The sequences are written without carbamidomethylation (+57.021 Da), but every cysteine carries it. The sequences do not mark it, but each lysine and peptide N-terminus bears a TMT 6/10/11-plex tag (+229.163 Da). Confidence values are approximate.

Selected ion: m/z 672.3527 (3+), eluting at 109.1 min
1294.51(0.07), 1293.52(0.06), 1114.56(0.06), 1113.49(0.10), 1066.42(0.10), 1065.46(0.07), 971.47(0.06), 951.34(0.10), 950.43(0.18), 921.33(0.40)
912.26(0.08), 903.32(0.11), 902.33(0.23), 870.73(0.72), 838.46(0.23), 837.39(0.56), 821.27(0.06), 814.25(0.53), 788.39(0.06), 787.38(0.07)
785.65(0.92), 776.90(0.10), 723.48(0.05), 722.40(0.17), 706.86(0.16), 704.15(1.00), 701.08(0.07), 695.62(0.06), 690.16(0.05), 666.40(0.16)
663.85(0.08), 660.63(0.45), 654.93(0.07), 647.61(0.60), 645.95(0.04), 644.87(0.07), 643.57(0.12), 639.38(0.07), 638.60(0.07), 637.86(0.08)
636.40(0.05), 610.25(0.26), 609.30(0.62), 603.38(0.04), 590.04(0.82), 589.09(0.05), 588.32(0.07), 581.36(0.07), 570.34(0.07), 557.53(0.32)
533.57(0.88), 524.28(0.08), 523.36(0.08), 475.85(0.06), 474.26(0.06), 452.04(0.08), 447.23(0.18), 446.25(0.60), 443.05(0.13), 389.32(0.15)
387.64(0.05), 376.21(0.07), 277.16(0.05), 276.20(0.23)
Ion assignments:
- y2, 276.20
- y3, 389.32
- y4, 446.25
- y4 isotope, 447.23
- b2, 474.26
- y8(2+), 475.85
- b7(2+), 533.57
- y9(2+), 557.53
- b8(2+), 590.04
- b3, 603.38
- y5, 609.30
- y5 isotope, 610.25
- b9(2+), 647.61
- p-18(3+), 666.40
- b10(2+), 704.15
- y12(2+), 706.86
- y6, 722.40
- y6 isotope, 723.48
- b11(2+), 785.65
- b12(2+), 814.25
- y7, 837.39
- y7 isotope, 838.46
- b13(2+), 870.73
- b6, 902.33
- b6 isotope, 903.32
- b14(2+), 921.33
- y8, 950.43
- y8 isotope, 951.34
- b7, 1065.46
- y9, 1113.49
- y9 isotope, 1114.56
- b9, 1293.52
Suggested sequence: PFENGQYLDIYGITR (prob. 99%)
Modifications: only the fixed ones | Molecular formula: C90[13C]4H140N21[15N]O27 | Precursor neutral mass: 2014.036 Da | Stretches of unproven order: P1-F2, N4-Q6

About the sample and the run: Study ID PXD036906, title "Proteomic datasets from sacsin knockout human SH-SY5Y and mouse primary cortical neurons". The biological material was derived from Mus musculus. Cleavage enzyme: trypsin. Ion dissociation was performed by CID. The fragment scans are low resolution (about ±0.5 m/z).